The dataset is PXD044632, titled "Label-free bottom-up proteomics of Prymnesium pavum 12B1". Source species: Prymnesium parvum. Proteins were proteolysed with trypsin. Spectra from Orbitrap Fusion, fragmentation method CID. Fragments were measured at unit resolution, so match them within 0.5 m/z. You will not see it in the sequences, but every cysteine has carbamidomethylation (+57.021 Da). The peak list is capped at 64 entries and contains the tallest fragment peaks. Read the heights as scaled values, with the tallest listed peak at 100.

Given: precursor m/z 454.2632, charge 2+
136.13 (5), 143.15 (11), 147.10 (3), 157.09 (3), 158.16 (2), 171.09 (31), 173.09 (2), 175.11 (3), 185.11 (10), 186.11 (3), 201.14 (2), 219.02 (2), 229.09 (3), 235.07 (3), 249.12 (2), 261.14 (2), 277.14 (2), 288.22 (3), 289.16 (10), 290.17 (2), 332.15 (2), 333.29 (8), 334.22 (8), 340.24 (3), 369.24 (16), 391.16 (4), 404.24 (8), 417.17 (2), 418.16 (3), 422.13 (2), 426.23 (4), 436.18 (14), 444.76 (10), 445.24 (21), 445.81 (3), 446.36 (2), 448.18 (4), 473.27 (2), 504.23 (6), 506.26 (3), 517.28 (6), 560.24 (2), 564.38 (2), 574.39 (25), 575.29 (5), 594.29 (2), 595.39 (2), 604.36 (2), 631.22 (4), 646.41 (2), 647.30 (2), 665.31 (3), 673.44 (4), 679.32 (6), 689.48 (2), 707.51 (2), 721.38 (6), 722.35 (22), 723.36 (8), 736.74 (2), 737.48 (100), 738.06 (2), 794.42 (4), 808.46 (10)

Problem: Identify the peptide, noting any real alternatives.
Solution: VAYGIASVK, probability 99%

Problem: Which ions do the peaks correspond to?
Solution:
m/z 136.13: Y immonium
m/z 143.15: a_2
m/z 147.10: y_1
m/z 171.09: b_2
m/z 333.29: y_3
m/z 334.22: b_3
m/z 369.24: y_7^2
m/z 391.16: b_4
m/z 404.24: y_4
m/z 445.24: parent-H2O^2
m/z 504.23: b_5
m/z 517.28: y_5
m/z 574.39: y_6
m/z 737.48: y_7
m/z 808.46: y_8